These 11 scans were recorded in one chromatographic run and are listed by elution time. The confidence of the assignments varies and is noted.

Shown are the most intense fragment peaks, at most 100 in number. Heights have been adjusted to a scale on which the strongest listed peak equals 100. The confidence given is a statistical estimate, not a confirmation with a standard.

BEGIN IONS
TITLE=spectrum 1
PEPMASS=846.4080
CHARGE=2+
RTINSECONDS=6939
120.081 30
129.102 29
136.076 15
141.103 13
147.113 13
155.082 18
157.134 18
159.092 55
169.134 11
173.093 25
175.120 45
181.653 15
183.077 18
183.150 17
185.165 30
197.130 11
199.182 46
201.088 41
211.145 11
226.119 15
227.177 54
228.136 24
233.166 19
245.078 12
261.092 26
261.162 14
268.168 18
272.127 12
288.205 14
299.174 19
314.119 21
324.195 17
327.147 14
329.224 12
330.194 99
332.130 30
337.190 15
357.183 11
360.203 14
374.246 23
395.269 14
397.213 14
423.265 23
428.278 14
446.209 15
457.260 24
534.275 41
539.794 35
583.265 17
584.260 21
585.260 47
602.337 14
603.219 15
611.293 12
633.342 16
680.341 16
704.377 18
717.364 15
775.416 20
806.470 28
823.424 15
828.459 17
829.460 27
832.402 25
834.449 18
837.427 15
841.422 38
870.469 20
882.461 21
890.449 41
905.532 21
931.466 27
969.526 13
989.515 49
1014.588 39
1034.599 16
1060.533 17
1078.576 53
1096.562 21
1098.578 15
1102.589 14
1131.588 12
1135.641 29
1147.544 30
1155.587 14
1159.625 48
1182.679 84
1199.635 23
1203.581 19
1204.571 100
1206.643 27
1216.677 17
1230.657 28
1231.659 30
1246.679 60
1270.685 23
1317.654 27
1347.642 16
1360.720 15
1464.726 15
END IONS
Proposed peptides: {"EAMEAGLVDAAVHSYK selected as M+1": "firm"}
Modifications: none
Formula: C73H115N19O25S
Bond coverage: 13 of 15
Species: Mycobacterium tuberculosis
Order not fixed by the main ion series: E1-A2, S14-Y15
Labelled peaks:
* 129.10 = y1-H2O
* 136.08 = imm. Y
* 147.11 = y1
* 173.09 = a2
* 183.08 = b2-H2O
* 201.09 = b2
* 314.12 = b3-H2O
* 332.13 = b3
* 397.21 = y3
* 534.28 = y4
* 633.34 = y5
* 680.34 = y13++
* 704.38 = y6
* 775.42 = y7
* 890.45 = y8
* 989.52 = y9
* 1102.59 = y10
* 1159.63 = y11
* 1230.66 = y12
* 1231.66 = y12 M+1

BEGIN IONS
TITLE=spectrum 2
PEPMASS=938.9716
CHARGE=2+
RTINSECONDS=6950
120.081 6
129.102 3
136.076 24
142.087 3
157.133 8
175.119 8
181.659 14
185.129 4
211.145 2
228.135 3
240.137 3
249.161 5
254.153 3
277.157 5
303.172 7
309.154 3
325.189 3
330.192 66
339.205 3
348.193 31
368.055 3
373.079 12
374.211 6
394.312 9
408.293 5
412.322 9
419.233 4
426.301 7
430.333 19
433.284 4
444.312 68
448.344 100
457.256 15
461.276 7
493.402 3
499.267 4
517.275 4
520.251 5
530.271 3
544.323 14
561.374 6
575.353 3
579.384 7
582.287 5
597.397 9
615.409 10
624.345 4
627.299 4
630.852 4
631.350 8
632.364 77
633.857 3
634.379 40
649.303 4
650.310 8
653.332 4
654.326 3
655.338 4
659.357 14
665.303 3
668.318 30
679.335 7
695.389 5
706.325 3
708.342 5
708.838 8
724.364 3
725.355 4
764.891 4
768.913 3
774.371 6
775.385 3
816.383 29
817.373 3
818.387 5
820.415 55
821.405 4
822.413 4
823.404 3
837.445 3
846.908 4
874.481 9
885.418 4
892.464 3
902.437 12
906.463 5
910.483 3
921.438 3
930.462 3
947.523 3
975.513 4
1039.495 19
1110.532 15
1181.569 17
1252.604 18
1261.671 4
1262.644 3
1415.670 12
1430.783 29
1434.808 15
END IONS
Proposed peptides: {"ALYLYAAAHQDDAVAQR selected as M+1": "firm"}
Modifications: none
Formula: C83H126N24O26
Bond coverage: 13 of 16
Species: Mycobacterium tuberculosis
Order not fixed by the main ion series: A1-L2, A13-V14, A15-Q16
Labelled peaks:
* 136.08 = imm. Y
* 157.13 = a2
* 175.12 = y1
* 185.13 = b2
* 348.19 = b3
* 374.21 = y3
* 419.23 = internal LYAA
* 433.28 = a4
* 461.28 = b4
* 520.25 = y9++
* 544.32 = y5
* 582.29 = y11-H2O++
* 624.35 = b5
* 659.36 = y6
* 708.34 = y13++
* 708.84 = y13++ M+1
* 764.89 = y14++
* 774.37 = y7
* 837.45 = b8
* 885.42 = y8-NH3
* 902.44 = y8
* 1039.50 = y9
* 1110.53 = y10
* 1181.57 = y11
* 1252.60 = y12
* 1415.67 = y13

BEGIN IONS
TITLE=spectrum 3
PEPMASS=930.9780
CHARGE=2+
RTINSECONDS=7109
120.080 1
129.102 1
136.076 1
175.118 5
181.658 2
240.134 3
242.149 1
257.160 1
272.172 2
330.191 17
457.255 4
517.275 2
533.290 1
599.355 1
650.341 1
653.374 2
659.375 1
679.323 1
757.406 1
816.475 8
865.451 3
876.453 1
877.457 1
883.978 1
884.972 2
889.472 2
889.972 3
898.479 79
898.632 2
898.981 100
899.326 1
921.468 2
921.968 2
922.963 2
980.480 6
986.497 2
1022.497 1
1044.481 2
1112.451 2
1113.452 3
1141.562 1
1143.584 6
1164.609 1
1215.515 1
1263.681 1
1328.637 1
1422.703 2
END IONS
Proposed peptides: {"GSLVGM[+15.9949]RPDDLAVQMVR selected as M+1": "good"}
Modifications: oxidation on M6
Formula: C77H134N24O25S2
Bond coverage: 5 of 16
Species: Mycobacterium tuberculosis
Order not fixed by the main ion series: G1-M6, P8-D10, L11-V13, Q14-V16
Labelled peaks:
* 175.12 = y1
* 240.13 = b3-H2O
* 257.16 = y2-NH3
* 457.26 = y8-H2O++
* 533.29 = y4
* 650.34 = y11++
* 653.37 = b7-CH4SO
* 816.48 = y7
* 865.45 = b9-CH4SO
* 898.48 = p-CH4SO++
* 898.98 = p-CH4SO++ M+1
* 921.47 = p-H2O++
* 921.97 = p-NH3++
* 980.48 = b10-CH4SO
* 1044.48 = b10
* 1143.58 = y10

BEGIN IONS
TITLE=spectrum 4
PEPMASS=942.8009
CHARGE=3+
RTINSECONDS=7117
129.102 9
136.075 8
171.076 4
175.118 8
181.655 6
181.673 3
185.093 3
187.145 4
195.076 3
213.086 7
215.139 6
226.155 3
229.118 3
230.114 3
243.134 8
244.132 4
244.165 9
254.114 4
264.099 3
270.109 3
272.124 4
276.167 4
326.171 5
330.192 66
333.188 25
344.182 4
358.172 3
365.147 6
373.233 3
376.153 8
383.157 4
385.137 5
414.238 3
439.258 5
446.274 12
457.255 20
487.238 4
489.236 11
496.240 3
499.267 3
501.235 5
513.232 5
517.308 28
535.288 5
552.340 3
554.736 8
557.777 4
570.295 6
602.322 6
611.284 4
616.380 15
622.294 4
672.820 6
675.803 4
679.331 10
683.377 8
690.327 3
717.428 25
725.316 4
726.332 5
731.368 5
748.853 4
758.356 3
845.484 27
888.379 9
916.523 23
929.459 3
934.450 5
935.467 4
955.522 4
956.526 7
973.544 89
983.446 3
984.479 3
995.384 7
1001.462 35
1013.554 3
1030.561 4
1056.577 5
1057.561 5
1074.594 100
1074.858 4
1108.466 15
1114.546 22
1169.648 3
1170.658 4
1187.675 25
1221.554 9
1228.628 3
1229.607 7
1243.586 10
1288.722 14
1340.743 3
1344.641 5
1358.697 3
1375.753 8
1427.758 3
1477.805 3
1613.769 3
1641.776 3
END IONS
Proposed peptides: {"AC[+57.0215]EDKP[+15.9949]DYLIETSTLTGAQTVALGTR": "fair"}
Labelled peaks:
* 136.08 = imm. Y
* 175.12 = y1
* 187.15 = internal TL-CO
* 215.14 = internal TL
* 230.11 = internal QT
* 243.13 = internal IE
* 244.13 = internal DK
* 276.17 = y2
* 326.17 = internal IET-H2O
* 333.19 = y3
* 344.18 = internal IET
* 358.17 = internal TGAQ
* 414.24 = y8-H2O++
* 446.27 = y4
* 517.31 = y5
* 554.74 = b9++
* 611.28 = b10++
* 616.38 = y6
* 675.80 = b11++
* 717.43 = y7
* 726.33 = b12++
* 845.48 = y8
* 916.52 = y9
* 955.52 = y10-H2O
* 956.53 = y10-NH3
* 973.54 = y10
* 995.38 = b8
* 1056.58 = y11-H2O
* 1057.56 = y11-NH3
* 1074.59 = y11
* 1108.47 = b9
* 1169.65 = y12-H2O
* 1170.66 = y12-NH3
* 1187.68 = y12
* 1221.55 = b10
* 1288.72 = y13
* 1375.75 = y14

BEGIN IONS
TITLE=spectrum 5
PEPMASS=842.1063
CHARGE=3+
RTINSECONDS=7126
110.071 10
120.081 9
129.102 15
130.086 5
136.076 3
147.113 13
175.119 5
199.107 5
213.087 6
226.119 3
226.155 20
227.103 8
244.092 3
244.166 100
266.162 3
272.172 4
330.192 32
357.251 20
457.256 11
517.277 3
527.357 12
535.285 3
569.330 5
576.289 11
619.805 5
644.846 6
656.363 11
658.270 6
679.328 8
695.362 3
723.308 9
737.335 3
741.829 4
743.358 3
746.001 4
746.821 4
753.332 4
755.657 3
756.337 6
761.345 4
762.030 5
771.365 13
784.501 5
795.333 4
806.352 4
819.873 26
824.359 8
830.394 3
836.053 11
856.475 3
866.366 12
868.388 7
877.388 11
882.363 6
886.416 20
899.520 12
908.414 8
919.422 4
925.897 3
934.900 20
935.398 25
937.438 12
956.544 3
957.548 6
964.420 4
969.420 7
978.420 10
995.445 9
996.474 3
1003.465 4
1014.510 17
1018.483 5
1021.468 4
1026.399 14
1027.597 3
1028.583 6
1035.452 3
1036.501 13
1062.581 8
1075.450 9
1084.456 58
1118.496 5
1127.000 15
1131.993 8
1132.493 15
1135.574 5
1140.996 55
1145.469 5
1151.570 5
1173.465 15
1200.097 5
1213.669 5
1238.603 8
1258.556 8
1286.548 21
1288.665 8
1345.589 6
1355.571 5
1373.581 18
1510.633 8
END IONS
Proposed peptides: {"EAASDAHAALVVTPEYN[+0.9840]GSIPAVIK": "good"}
Modifications: deamidation on N17
Formula: C112H178N28O38
Bond coverage: 10 of 24
Species: Mycobacterium tuberculosis
Order not fixed by the main ion series: E1-A9, P14-E15, G18-I20, P21-I24
Labelled peaks:
* 110.07 = imm. H
* 129.10 = y1-H2O
* 130.09 = y1-NH3
* 136.08 = imm. Y
* 147.11 = y1
* 527.36 = y5
* 644.85 = y12++
* 695.36 = y13++
* 784.50 = y8
* 806.35 = b9-H2O
* 824.36 = b9
* 899.52 = y9
* 919.42 = b10-H2O
* 937.44 = b10
* 1018.48 = b11-H2O
* 1036.50 = b11
* 1062.58 = y10
* 1135.57 = b12
* 1288.67 = y12

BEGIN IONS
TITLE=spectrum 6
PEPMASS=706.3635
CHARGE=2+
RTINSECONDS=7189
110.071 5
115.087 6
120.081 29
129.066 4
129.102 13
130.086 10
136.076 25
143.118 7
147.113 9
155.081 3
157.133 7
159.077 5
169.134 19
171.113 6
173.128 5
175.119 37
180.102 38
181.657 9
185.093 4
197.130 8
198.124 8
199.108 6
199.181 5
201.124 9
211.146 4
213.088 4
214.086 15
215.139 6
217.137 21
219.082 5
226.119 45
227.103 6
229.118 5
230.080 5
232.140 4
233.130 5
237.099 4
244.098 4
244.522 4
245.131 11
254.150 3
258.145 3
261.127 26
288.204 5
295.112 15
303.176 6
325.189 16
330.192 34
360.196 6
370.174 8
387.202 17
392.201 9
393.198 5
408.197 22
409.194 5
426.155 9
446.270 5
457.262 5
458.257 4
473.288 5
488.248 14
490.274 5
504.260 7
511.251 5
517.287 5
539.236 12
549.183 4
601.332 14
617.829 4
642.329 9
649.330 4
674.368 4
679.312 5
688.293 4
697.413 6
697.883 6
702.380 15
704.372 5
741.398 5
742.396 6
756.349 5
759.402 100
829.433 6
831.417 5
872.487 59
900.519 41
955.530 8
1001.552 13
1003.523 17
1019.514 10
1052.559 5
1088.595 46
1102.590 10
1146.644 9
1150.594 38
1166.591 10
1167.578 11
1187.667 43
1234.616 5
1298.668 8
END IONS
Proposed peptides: {"IM[+15.9949]FMIGTLTPDR selected as M+1": "firm"}
Modifications: oxidation on M2
Formula: C62H103N15O18S2
Bond coverage: 9 of 11
Species: Mycobacterium tuberculosis
Order not fixed by the main ion series: I1-M2, P10-D11
Labelled peaks:
* 120.08 = imm. F
* 175.12 = y1
* 197.13 = b2-CH4SO
* 233.13 = a2
* 261.13 = b2
* 370.17 = y3-NH3
* 387.20 = y3
* 392.20 = internal FMI
* 408.20 = b3
* 426.16 = internal M[+15.9949]FM
* 488.25 = y4
* 539.24 = b4
* 601.33 = y5
* 702.38 = y6
* 741.40 = y7-H2O
* 742.40 = y7-H2O M+1
* 759.40 = y7
* 872.49 = y8
* 1003.52 = y9
* 1150.59 = y10

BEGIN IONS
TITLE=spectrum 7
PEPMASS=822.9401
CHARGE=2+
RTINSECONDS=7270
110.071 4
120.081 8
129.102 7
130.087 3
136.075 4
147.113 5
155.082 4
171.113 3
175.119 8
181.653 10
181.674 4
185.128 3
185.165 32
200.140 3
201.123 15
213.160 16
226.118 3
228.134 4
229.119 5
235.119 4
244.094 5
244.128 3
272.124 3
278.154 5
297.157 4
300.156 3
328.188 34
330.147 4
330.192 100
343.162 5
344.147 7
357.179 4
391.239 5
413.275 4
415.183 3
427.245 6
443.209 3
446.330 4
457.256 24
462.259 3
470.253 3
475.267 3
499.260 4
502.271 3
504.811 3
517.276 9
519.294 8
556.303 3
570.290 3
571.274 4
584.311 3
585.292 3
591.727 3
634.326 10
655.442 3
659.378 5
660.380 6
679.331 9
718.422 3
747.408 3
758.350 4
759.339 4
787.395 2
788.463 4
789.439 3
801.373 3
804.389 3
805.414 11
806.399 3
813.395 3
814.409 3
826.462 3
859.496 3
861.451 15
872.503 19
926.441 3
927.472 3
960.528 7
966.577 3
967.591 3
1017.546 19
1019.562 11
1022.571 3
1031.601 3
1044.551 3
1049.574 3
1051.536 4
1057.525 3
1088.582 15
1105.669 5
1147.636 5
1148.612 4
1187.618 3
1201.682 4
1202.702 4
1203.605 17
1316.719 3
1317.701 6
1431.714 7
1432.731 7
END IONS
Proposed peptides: {"LVDIDAGVNLDQLMK selected as M+1": "firm"}
Modifications: none
Formula: C71H122N18O24S
Bond coverage: 13 of 14
Species: Mycobacterium tuberculosis
Order not fixed by the main ion series: L1-V2
Labelled peaks:
* 129.10 = y1-H2O
* 130.09 = y1-NH3
* 147.11 = y1
* 185.17 = a2
* 213.16 = b2
* 228.13 = internal AGV
* 244.09 = internal DAG
* 278.15 = y2
* 300.16 = internal IDA
* 328.19 = b3
* 343.16 = internal NLD
* 344.15 = internal DID
* 357.18 = internal LDQ
* 391.24 = y3
* 415.18 = internal DIDA
* 502.27 = y4-NH3
* 519.29 = y4
* 556.30 = b5
* 634.33 = y5
* 747.41 = y6
* 861.45 = y7
* 960.53 = y8
* 1017.55 = y9
* 1088.58 = y10
* 1203.61 = y11
* 1431.71 = y13

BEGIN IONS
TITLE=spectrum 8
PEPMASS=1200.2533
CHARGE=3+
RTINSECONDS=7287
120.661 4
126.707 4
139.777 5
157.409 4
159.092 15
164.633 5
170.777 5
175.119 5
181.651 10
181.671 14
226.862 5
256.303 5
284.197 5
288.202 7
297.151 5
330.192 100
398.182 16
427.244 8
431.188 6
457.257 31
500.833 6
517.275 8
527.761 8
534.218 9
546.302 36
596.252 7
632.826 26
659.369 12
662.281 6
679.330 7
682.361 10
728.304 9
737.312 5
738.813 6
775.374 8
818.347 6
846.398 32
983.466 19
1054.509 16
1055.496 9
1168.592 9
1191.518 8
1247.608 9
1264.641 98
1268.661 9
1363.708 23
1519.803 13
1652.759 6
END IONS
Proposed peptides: {"NPWNTDYTAGASSSGSGALVAAGVVPIAHANDGGGSIR selected as M+1": "good"}
Modifications: none
Formula: C153H237N47O54
Bond coverage: 13 of 37
Species: Mycobacterium tuberculosis
Order not fixed by the main ion series: N1-W3, N4-D6, Y7-A11, S12-A22, G23-V24, P26-I27, N31-D32, G33-S36
Labelled peaks:
* 159.09 = imm. W
* 175.12 = y1
* 284.20 = internal ALV
* 288.20 = y2
* 398.18 = b3
* 527.76 = y11++
* 546.30 = y6
* 596.25 = b5-NH3
* 632.83 = y13++
* 682.36 = y14++
* 728.30 = b6
* 775.37 = y8
* 846.40 = y9
* 983.47 = y10
* 1054.51 = y11
* 1191.52 = b11
* 1247.61 = y13-NH3
* 1264.64 = y13
* 1363.71 = y14
* 1519.80 = y16

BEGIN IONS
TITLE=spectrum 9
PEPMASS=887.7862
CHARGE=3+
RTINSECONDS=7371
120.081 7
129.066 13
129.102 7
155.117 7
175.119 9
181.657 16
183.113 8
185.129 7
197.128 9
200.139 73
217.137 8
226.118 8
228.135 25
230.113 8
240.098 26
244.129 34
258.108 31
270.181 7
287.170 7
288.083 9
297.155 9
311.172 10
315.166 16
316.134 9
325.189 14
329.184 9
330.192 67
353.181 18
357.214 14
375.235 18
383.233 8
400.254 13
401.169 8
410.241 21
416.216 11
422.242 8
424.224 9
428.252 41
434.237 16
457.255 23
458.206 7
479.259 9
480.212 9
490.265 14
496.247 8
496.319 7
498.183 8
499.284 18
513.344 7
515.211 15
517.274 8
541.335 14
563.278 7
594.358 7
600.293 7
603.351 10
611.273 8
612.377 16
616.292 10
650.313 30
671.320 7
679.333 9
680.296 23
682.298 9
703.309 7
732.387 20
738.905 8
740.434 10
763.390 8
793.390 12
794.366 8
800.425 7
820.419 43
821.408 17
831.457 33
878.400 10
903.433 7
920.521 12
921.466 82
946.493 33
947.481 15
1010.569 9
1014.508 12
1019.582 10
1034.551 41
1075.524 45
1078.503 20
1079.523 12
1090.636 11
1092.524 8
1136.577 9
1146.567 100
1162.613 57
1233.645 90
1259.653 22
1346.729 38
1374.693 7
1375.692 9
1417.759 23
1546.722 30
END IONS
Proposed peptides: {"LGGQSGAADVDAAAPAM[+15.9949]AAVNLTLGFAGK selected as M+1": "tentative"}
Labelled peaks:
* 120.08 = imm. F
* 129.10 = y1-H2O
* 200.14 = a3
* 228.14 = b3
* 422.24 = y4
* 479.26 = y5
* 738.91 = y15++
* 920.52 = y9
* 1019.58 = y10
* 1090.64 = y11

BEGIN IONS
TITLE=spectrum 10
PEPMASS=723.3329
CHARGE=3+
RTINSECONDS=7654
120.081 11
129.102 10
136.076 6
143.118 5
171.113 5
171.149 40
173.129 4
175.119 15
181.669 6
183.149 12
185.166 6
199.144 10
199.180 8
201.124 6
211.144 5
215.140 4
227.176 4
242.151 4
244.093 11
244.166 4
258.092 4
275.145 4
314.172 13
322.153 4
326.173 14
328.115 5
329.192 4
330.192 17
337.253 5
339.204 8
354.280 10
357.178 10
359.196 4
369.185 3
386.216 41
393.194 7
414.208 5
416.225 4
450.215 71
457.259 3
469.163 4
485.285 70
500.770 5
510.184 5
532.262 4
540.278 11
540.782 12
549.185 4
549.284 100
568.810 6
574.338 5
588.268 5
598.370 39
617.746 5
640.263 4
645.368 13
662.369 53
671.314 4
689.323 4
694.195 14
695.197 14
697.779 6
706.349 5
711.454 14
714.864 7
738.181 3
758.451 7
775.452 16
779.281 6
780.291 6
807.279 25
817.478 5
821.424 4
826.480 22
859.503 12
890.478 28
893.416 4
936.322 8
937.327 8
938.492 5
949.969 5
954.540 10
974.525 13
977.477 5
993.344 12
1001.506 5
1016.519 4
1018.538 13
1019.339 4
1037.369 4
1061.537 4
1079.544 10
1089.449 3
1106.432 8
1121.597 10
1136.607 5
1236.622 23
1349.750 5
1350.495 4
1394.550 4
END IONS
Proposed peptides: {"VVDPDDIETLQDLIVGAM[+15.9949]R plus an iron(III) ion in place of three protons (+52.911 Da), site not determined": "good"}
Species: Mycobacterium tuberculosis
Labelled peaks:
* 171.15 = a2
* 175.12 = y1
* 199.14 = b2
* 275.15 = y5++
* 314.17 = b3
* 322.15 = y2
* 329.19 = y3-CH4SO
* 357.18 = internal LQD
* 386.22 = y4-CH4SO
* 393.19 = y3
* 450.22 = y4
* 485.29 = y5-CH4SO
* 500.77 = y9-H2O++
* 532.26 = y5-NH3
* 549.28 = y5
* 598.37 = y6-CH4SO
* 662.37 = y6
* 694.20 = b6
* 711.45 = y7-CH4SO
* 775.45 = y7
* 779.28 = a7
* 807.28 = b7
* 826.48 = y8-CH4SO
* 890.48 = y8
* 936.32 = b8
* 937.33 = b8 M+1
* 954.54 = y9-CH4SO
* 1001.51 = y9-NH3
* 1018.54 = y9
* 1037.37 = b9

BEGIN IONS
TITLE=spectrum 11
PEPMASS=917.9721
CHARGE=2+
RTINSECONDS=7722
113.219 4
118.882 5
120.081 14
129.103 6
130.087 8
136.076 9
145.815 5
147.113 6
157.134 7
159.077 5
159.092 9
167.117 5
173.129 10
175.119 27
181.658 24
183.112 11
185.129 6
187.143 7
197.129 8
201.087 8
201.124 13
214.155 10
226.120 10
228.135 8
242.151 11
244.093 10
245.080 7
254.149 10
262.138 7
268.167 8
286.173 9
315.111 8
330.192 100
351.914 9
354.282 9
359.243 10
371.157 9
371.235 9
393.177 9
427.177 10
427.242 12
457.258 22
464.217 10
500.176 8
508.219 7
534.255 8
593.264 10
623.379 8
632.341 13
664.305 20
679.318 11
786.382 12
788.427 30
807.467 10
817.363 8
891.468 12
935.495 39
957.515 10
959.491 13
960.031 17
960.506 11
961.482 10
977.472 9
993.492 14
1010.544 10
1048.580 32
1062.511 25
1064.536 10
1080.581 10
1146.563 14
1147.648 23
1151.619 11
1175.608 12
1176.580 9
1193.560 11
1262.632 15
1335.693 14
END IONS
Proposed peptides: {"IAGPC[+57.0215]GMVIFGVTGDLAR selected as M+1": "firm"}
Modifications: carbamidomethylation on C5
Formula: C80H132N22O23S2
Bond coverage: 9 of 17
Species: Mycobacterium tuberculosis
Order not fixed by the main ion series: I1-A2, P4-M7, G11-V12, T13-D15, L16-A17
Labelled peaks:
* 120.08 = imm. F
* 157.13 = a2
* 167.12 = b2-H2O
* 175.12 = y1
* 185.13 = b2
* 214.16 = a3
* 226.12 = internal AGP
* 242.15 = b3
* 315.11 = internal GPC[+57.0215]
* 359.24 = y3
* 632.34 = y6
* 788.43 = y8
* 935.50 = y9
* 1048.58 = y10
* 1147.65 = y11

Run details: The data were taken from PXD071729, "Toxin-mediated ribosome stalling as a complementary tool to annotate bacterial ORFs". The biological material was derived from Mycobacterium tuberculosis H37Rv. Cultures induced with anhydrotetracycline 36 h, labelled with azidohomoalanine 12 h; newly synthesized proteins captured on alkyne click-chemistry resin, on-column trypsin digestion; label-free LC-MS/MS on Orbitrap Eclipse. Cleavage enzyme: trypsin. Instrument: Orbitrap Eclipse.